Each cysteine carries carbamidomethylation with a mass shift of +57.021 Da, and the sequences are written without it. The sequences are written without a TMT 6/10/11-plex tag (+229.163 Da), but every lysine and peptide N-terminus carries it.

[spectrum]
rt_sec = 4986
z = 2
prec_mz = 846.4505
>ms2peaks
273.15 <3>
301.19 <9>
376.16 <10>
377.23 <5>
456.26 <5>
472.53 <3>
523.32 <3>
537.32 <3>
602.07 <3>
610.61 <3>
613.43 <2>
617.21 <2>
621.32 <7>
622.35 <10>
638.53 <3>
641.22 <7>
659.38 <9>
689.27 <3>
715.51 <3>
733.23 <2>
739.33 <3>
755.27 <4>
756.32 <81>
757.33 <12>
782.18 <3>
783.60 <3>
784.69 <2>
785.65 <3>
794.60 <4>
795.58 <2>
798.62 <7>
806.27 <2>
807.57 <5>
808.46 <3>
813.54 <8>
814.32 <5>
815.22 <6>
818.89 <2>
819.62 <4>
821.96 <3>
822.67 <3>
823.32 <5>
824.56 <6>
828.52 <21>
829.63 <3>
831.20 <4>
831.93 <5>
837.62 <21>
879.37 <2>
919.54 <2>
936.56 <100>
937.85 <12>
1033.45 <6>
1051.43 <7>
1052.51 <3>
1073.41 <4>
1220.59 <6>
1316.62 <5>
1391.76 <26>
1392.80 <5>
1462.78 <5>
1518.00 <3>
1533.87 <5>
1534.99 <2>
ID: APNEN(+0.98)GPYFLALR
Certainty: 0.99
Other possibilities: n/a
Calculated mass: 1690.8882 Da
Explained intensity: 59%
Bonds covered: 6 of 12
Order not fixed by the main ion series: P2-E4, P7-Y8, L10-R13
Peak annotations: 273.15 [a1], 301.19 [b1], 613.43 [a4], 641.22 [b4], 739.33 [b5-NH3], 756.32 [b5], 757.33 [b5 iso1], 813.54 [b6], 837.62 [parent-H2O^2], 879.37 [y7], 919.54 [y8-NH3], 936.56 [y8], 1051.43 [y9], 1052.51 [y9 iso1], 1073.41 [b8], 1220.59 [b9], 1316.62 [b10-NH3], 1391.76 [y12], 1392.80 [y12 iso1]

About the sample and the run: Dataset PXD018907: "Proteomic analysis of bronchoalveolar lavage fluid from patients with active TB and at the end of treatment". Sample: Homo sapiens. Sample conditions: material: bronchoalveolar lavage fluid supernatant; mixed groups: active TB pretreatment and end of treatment in one TMT set; extract: albumin and IgG depleted, C18 StageTip fractionated peptides; fraction: fraction 4. Protease: trypsin. Spectra were acquired by CID fragmentation; the instrument was Orbitrap Fusion Lumos. The fragment scans are low resolution (about ±0.5 m/z).